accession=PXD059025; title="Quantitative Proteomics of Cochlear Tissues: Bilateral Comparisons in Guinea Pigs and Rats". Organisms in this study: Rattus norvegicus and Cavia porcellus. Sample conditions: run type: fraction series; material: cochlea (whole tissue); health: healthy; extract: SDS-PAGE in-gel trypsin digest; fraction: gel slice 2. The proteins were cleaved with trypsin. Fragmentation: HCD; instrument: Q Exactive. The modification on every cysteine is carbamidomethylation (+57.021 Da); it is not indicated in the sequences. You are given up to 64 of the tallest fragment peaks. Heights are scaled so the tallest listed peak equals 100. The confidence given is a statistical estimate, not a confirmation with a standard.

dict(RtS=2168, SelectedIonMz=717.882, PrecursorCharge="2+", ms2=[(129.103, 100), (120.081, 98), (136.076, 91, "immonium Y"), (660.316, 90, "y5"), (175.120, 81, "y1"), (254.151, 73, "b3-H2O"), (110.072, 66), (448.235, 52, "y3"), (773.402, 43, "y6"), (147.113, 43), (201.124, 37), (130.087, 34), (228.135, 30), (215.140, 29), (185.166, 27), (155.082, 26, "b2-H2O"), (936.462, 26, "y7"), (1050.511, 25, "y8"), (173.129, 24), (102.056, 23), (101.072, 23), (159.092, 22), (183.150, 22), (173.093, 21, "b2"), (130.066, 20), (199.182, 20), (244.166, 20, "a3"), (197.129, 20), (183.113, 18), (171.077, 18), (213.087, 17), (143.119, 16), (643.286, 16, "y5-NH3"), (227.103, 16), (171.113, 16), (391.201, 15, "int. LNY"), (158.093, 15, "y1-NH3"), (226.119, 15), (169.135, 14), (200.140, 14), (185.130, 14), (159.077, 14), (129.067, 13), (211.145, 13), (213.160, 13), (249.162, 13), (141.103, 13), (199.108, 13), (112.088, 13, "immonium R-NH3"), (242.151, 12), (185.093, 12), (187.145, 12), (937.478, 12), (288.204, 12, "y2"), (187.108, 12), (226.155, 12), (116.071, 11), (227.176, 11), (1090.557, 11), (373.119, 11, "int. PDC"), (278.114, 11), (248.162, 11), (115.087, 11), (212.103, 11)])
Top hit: ATVLNYLPDCIR
How sure: 99%
Chemical formula: C63H103N17O19S; Calculated monoisotopic mass: 1433.7337 Da; Cleavages seen: 8 of 11; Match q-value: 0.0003; Observed mass: 1433.749 Da; Order not fixed by the main ion series: A1-T2, V3-L4, P8-D9